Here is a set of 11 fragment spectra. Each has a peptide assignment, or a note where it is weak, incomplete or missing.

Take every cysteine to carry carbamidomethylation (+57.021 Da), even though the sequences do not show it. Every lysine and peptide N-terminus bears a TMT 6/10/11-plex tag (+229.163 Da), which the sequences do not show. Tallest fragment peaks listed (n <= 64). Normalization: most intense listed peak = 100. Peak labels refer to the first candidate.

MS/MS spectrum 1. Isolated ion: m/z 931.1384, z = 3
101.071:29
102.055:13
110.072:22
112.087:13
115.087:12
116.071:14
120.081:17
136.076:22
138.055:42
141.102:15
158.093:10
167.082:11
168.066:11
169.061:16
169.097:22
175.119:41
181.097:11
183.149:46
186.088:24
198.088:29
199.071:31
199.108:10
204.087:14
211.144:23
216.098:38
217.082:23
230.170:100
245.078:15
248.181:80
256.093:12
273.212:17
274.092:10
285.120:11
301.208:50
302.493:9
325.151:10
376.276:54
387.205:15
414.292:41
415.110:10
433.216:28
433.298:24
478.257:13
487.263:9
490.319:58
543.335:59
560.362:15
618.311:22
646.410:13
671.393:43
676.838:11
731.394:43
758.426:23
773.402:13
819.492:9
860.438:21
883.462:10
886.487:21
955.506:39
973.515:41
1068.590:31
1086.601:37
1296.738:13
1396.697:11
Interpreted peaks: -
Peptide: none found

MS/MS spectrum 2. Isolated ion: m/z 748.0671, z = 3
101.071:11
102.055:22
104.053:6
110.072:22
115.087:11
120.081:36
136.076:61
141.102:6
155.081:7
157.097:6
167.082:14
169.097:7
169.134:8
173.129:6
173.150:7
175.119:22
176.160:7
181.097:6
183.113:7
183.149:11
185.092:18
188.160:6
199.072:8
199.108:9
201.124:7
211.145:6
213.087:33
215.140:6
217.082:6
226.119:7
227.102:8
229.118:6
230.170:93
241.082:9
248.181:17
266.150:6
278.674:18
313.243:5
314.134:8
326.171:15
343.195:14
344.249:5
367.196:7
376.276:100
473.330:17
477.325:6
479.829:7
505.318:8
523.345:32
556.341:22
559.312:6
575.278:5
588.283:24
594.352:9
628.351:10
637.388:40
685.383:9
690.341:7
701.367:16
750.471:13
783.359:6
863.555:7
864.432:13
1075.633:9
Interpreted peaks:
- imm E, 102.055
- imm F, 120.081
- tag ion, 230.170
- b3-H3PO4(2+), 278.674
- EPS internal, 314.134
- PDL internal, 326.171
- b4-H3PO4(2+), 343.195
- y1, 376.276
- y2, 523.345
- b3-H3PO4, 556.341
- b8-H2O(2+), 575.278
- y3, 637.388
- b4-H3PO4, 685.383
- y4, 750.471
- b4, 783.359
- y5, 863.555
- y7, 1075.633
Peptide: RST[+79.9663]EPSVTPDLLNFK
Estimated confidence: 55%
Other candidates: RS[+79.9663]TEPSVTPDLLNFK, probability 45%
Positional isomers that this scan does not fully resolve.
Protein: Myosin phosphatase Rho-interacting protein (MPRIP, Q6WCQ1) | Species: Homo sapiens

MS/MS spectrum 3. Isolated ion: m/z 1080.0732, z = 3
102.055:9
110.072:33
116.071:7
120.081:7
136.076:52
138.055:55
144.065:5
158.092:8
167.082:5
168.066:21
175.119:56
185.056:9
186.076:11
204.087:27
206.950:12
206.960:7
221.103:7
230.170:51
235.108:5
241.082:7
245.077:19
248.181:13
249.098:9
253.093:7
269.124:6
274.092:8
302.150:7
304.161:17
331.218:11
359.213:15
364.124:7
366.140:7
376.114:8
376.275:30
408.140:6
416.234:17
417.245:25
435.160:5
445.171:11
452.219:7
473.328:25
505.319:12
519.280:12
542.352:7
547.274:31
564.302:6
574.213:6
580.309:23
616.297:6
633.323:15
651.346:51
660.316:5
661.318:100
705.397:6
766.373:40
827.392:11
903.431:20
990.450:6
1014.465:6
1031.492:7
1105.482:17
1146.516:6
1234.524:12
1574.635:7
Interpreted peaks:
- imm E, 102.055
- imm H, 110.072
- imm Y, 136.076
- y1-NH3, 158.092
- y1, 175.119
- tag ion, 230.170
- YA internal, 235.108
- DE internal, 245.077
- HD internal, 253.093
- y2, 304.161
- a1, 331.218
- b1, 359.213
- YDE internal, 408.140
- b2, 416.234
- y3, 417.245
- y7(2+), 452.219
- a3, 519.280
- b3, 547.274
- y4, 580.309
- a4, 633.323
- y5, 651.346
- b4, 661.318
- y6, 766.373
- b6-H3PO4, 827.392
- y7, 903.431
- b7-H3PO4, 990.450
- y8-NH3, 1014.465
- y8, 1031.492
- b8-H3PO4, 1105.482
- y9, 1146.516
- b9-H3PO4, 1234.524
- y13-H3PO4, 1574.635
Peptide: EGMNPS[+79.9663]YDEYADS[+79.9663]DEDQHDAYLER
Estimated confidence: 85%
Other candidates: EGMNPS[+79.9663]YDEY[+79.9663]ADSDEDQHDAYLER, probability 10%
Positional isomers that this scan does not fully resolve.
Modifications: phosphorylation on S6 and phosphorylation on S13 | Intensity explained: 66% | Protein: FACT complex subunit SSRP1 (SSRP1, Q08945) | Species: Homo sapiens | Stretches of unproven order: P5-E15

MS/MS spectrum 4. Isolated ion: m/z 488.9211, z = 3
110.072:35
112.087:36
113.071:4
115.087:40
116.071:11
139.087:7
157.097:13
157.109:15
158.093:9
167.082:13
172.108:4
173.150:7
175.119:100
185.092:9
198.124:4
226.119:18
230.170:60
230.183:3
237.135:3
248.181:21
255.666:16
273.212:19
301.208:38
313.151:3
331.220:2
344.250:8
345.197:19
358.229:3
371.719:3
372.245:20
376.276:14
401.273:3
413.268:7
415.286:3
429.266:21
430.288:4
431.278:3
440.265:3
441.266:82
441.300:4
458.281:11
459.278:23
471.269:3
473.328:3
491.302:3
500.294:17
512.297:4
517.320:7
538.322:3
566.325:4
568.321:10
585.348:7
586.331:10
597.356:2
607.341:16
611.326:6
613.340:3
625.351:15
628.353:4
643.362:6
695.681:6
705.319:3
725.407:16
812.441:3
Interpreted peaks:
- imm R-NH3, 112.087
- PS-CO internal, 157.097
- y1-H2O, 157.109
- y1-NH3, 158.093
- PS-H2O internal, 167.082
- y1, 175.119
- PS internal, 185.092
- PQ-CO internal, 198.124
- PQ internal, 226.119
- tag ion, 230.170
- a1, 273.212
- b1, 301.208
- SPQ internal, 313.151
- y2, 331.220
- a2, 344.250
- y6(2+), 371.719
- b2, 372.245
- y3, 430.288
- b3-H3PO4, 441.266
- QSVR internal, 471.269
- y4-NH3, 500.294
- y4, 517.320
- b4-H3PO4, 538.322
- PQSVR internal, 568.321
- b5-H3PO4, 625.351
- y5-NH3, 628.353
- b5-H2O, 705.319
- y6-NH3, 725.407
- y7-NH3, 812.441
Peptide: AAS[+79.9663]PSPQSVRR
Estimated confidence: 80%
Other candidates: AASPS[+79.9663]PQSVRR, probability 20%
Positional isomers that this scan does not fully resolve.
Protein: Serine/arginine repetitive matrix protein 1 (SRRM1, Q8IYB3) | Species: Homo sapiens

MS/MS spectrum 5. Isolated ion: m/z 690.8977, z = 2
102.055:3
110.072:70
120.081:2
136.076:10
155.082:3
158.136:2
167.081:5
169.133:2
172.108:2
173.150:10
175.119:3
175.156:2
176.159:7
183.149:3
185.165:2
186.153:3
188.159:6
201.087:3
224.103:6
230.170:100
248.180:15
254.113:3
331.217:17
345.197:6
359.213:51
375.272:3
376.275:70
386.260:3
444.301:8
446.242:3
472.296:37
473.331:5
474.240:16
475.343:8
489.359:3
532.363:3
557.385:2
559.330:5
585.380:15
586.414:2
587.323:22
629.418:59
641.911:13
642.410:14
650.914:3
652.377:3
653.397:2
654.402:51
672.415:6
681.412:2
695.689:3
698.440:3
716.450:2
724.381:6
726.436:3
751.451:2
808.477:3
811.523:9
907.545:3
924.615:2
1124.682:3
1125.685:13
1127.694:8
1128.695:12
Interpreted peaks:
- imm E, 102.055
- PG internal, 155.082
- tag ion, 230.170
- a1, 331.217
- b1, 359.213
- y1, 376.275
- a2, 444.301
- b2, 472.296
- y2, 475.343
- y3, 532.363
- a3, 557.385
- b3, 585.380
- y4, 629.418
- p-H3PO4(2+), 641.911
- p-H3PO4(2+) 13C, 642.410
- b4-H3PO4, 654.402
- y5-H3PO4, 698.440
- b5-H3PO4, 751.451
- b6-H3PO4, 808.477
- y6-H3PO4, 811.523
- b7-H3PO4, 907.545
- y7-H3PO4, 924.615
Peptide: ELLS[+79.9663]PGVK
Estimated confidence: 99%
Modifications: phosphorylation on S4 | Intensity explained: 62% | Protein: Ubiquitin carboxyl-terminal hydrolase 10 (USP10, Q14694) | Species: Homo sapiens | Stretches of unproven order: none

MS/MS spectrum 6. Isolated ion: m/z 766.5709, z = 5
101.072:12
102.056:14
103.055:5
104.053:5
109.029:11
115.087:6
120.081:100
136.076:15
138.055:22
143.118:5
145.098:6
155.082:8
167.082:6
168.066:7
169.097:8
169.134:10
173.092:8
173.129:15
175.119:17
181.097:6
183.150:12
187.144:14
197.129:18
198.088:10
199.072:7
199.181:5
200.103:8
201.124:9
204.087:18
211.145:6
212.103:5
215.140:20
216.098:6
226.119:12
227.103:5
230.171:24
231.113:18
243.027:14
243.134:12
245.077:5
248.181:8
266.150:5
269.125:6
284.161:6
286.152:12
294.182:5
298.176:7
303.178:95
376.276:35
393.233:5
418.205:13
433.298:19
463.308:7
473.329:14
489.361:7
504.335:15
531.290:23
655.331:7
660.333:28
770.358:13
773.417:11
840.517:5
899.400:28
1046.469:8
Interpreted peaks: -
Peptide: unknown

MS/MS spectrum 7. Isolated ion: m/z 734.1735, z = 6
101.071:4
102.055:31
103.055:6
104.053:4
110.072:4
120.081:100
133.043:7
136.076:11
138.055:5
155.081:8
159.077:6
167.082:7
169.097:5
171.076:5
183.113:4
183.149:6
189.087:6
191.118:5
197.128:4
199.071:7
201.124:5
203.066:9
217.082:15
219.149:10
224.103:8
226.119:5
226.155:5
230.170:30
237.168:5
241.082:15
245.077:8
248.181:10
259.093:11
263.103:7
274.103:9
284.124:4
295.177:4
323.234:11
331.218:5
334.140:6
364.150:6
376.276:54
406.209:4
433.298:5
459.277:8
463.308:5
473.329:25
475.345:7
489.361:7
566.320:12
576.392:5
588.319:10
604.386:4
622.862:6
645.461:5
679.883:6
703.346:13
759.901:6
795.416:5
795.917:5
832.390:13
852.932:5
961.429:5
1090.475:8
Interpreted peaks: -
Peptide: unassigned

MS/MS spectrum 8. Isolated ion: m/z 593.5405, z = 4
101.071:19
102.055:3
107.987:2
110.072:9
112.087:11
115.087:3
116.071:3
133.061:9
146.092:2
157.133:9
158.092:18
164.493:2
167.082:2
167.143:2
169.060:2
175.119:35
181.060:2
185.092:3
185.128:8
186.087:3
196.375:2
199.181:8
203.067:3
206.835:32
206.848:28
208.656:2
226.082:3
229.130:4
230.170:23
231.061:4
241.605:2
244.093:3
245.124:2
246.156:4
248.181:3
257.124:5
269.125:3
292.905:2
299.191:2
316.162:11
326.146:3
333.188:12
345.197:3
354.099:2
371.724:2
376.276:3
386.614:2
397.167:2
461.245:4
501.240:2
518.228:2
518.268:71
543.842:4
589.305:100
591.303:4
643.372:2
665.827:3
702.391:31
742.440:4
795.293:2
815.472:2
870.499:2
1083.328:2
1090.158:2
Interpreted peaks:
- imm Q, 101.071
- imm E, 102.055
- imm R-NH3, 112.087
- IA-CO internal, 157.133
- y1-NH3, 158.092
- y1, 175.119
- IA internal, 185.128
- GQ internal, 186.087
- DD-CO internal, 203.067
- y2-NH3, 229.130
- tag ion, 230.170
- DD internal, 231.061
- DQ internal, 244.093
- y2, 246.156
- AGQ internal, 257.124
- y3-NH3, 316.162
- y3, 333.188
- b5-H3PO4(2+), 371.724
- b1, 397.167
- y4, 461.245
- y5-NH3, 501.240
- y5, 518.268
- y6, 589.305
- b4-H3PO4, 643.372
- b10-H3PO4(2+), 665.827
- y7, 702.391
- b5-H3PO4, 742.440
- y8, 815.472
- b6-H3PO4, 870.499
Peptide: S[+79.9663]RTSVQTEDDQLIAGQSAR
Estimated confidence: 75%
Other candidates: SRTS[+79.9663]VQTEDDQLIAGQSAR, probability 15%; SRT[+79.9663]SVQTEDDQLIAGQSAR, probability 5%
Positional isomers that this scan does not fully resolve.

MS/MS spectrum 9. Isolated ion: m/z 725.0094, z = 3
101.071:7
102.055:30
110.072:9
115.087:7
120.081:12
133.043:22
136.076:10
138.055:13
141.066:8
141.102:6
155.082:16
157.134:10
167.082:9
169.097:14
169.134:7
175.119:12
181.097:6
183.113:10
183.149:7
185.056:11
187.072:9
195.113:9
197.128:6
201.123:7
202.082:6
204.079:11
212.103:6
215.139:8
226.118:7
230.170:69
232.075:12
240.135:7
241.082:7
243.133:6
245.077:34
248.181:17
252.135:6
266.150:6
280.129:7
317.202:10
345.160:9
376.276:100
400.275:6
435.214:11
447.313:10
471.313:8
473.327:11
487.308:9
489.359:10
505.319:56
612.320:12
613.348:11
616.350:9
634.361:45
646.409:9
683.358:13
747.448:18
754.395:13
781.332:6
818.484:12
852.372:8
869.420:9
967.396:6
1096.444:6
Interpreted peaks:
- imm E, 102.055
- imm C(cam), 133.043
- tag ion, 230.170
- b1, 317.202
- CAL internal, 345.160
- y1, 376.276
- y2-H2O, 487.308
- y2, 505.319
- b4-H3PO4, 612.320
- y3-H2O, 616.350
- y3, 634.361
- b5-H3PO4, 683.358
- y4, 747.448
- b6-H3PO4, 754.395
- b5, 781.332
- y5, 818.484
- b6, 852.372
- b7-H3PO4, 869.420
- b7, 967.396
- b8, 1096.444
Peptide: SPS[+79.9663]EAADEVCALEEK
Estimated confidence: 95%
Other candidates: S[+79.9663]PSEAADEVCALEEK, probability 5%
Positional isomers that this scan does not fully resolve.
Modifications: phosphorylation on S3 | Intensity explained: 52% | Protein: Ran-binding protein 3 (RANBP3, Q9H6Z4) | Species: Homo sapiens | Stretches of unproven order: P2-A5, V9-C10

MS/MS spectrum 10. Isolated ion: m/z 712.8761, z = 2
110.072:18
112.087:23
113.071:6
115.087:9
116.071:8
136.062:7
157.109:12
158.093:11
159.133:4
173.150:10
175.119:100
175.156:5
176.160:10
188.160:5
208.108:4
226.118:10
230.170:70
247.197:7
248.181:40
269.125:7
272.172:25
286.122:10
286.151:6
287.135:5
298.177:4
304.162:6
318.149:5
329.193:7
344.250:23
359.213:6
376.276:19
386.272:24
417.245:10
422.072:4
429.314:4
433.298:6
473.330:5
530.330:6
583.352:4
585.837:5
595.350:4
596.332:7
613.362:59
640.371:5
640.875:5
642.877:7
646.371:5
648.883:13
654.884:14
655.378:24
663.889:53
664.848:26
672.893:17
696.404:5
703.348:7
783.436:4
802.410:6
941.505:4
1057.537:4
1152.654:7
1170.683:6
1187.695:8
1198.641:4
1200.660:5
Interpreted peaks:
- imm R-NH3, 112.087
- y1-H2O, 157.109
- y1-NH3, 158.093
- y1, 175.119
- tag ion, 230.170
- y2-H2O, 286.151
- y2-NH3, 287.135
- PSL internal, 298.177
- y2, 304.162
- b1, 386.272
- y3, 417.245
- a2, 429.314
- y4, 530.330
- b4-H3PO4, 613.362
- p-H3PO4(2+), 663.889
- y6-H2O, 696.404
- y7-H3PO4, 783.436
- y9-H3PO4, 941.505
- b9-H3PO4, 1152.654
Peptide: RASS[+79.9663]PSLIER
Estimated confidence: 70%
Other candidates: RASSPS[+79.9663]LIER, probability 30%
Positional isomers that this scan does not fully resolve.
Protein: Uncharacterized protein C1orf226 (C1orf226, A1L170) | Species: Homo sapiens

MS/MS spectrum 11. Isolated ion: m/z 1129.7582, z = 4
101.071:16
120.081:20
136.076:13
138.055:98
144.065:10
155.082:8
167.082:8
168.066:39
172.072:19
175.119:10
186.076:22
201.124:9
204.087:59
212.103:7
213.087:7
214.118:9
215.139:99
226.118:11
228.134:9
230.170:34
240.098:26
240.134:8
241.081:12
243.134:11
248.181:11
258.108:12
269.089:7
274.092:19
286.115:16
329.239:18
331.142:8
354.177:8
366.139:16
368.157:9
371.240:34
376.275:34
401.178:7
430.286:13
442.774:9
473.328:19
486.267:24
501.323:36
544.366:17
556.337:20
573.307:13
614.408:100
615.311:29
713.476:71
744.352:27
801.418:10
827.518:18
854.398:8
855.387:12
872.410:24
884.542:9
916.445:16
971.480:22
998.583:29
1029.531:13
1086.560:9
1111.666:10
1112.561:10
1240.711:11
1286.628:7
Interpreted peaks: -
Peptide: none found

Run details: Species of origin: Homo sapiens. MS instrument: Q Exactive.